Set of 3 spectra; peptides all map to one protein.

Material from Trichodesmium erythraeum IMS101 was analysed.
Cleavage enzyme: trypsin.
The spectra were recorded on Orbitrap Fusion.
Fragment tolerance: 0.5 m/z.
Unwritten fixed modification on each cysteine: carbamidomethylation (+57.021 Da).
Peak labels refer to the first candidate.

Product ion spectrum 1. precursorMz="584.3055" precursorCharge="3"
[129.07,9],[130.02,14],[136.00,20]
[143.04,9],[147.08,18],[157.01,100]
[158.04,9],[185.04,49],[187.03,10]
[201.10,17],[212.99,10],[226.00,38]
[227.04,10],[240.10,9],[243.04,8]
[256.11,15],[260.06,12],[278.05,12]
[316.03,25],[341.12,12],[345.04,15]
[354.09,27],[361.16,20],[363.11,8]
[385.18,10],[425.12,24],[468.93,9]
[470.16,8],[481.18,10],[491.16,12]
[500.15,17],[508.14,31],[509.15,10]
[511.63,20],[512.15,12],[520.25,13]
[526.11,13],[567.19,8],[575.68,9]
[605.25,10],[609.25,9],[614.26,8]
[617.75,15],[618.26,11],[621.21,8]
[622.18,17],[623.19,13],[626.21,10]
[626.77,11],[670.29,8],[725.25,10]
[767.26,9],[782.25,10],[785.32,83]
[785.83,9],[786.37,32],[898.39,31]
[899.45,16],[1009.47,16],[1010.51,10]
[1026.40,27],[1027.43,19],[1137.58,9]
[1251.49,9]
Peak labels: 130.02 y1-NH3, 136.00 imm(Y), 147.08 y1, 157.01 a2, 185.04 b2, 243.04 y2-NH3, 256.11 b3, 260.06 y2, 354.09 b7-H2O^2, 361.16 y3, 363.11 b7^2, 385.18 b4, 491.16 y4-NH3, 500.15 b5, 508.14 y4, 509.15 y4 isotope, 605.25 y5-NH3, 622.18 y5 or b11^2, 626.77 y10^2, 725.25 b7, 785.32 y6, 898.39 y7, 899.45 y7 isotope, 1009.47 y8-NH3, 1010.51 y8-NH3 isotope, 1026.40 y8, 1027.43 y8 isotope, 1251.49 y10
ID: AIAEDPQQIYNFTIK
Probability correct: 0.99
Close rivals: none found

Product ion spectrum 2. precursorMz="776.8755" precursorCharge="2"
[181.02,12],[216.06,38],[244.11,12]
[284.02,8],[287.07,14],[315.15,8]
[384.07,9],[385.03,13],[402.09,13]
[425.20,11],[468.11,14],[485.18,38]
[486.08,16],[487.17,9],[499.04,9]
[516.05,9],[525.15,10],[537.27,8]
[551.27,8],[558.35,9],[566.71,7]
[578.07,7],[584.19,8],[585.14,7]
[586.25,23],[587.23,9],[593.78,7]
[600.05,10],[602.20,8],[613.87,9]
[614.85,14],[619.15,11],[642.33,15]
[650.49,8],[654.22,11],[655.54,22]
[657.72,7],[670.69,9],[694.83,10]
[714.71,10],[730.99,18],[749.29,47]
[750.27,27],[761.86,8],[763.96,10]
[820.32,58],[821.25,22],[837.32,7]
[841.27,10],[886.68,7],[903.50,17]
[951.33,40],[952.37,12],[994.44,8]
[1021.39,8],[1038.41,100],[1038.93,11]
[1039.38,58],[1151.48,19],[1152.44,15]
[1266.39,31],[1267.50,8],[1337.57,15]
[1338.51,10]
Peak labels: 216.06 b2, 287.07 b3, 384.07 b4-H2O, 385.03 b4-NH3, 402.09 b4, 485.18 y5, 486.08 y5 isotope, 584.19 b6-H2O, 586.25 y6, 587.23 y6 isotope, 602.20 b6, 749.29 y7, 750.27 y7 isotope, 820.32 y8, 821.25 y8 isotope, 951.33 y9, 952.37 y9 isotope, 1021.39 y10-NH3, 1038.41 y10, 1151.48 y11, 1152.44 y11 isotope, 1266.39 y12, 1267.50 y12 isotope, 1337.57 y13, 1338.51 y13 isotope
ID: SQADLSMAYTPGVGR
Probability correct: 0.99
Close rivals: none found

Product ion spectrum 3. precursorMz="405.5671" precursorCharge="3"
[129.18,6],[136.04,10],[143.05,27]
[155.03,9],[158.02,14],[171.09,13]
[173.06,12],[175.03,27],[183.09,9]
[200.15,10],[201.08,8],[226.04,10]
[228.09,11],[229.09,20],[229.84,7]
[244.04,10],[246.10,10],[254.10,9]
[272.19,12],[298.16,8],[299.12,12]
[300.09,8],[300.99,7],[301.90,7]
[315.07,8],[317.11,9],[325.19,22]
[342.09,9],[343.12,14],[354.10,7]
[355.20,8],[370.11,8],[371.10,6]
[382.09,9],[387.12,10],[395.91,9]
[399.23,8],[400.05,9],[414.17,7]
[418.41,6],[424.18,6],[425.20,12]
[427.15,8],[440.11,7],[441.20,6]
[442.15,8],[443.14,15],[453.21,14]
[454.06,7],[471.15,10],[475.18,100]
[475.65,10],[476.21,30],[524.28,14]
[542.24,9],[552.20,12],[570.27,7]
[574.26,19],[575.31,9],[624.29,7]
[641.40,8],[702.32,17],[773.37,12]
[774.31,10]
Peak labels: 143.05 a2, 158.02 y1-NH3, 171.09 b2, 175.03 y1, 228.09 y2-H2O, 229.09 y2-NH3, 244.04 a3, 246.10 y2, 254.10 b3-H2O, 272.19 b3, 299.12 y3-H2O, 317.11 y3, 343.12 b4, 387.12 y9^2 or y4-NH3, 414.17 a5, 424.18 b5-H2O, 442.15 b5, 475.18 y5, 552.20 b7-H2O, 570.27 b7, 574.26 y6, 575.31 y6 isotope, 641.40 b8, 702.32 y8, 773.37 y9
ID: VATAVAGAVASAAR
Probability correct: 0.99
Close rivals: none found

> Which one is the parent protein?
Malate dehydrogenase (Oxaloacetate decarboxylating) (Tery_3983, Q10XL6).

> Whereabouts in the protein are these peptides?
SQADLSMAYTPGVGR (107-121), AIAEDPQQIYNFTIK (125-139), VATAVAGAVASAAR (443-456).

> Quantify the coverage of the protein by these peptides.
44 out of 462 residues (10%).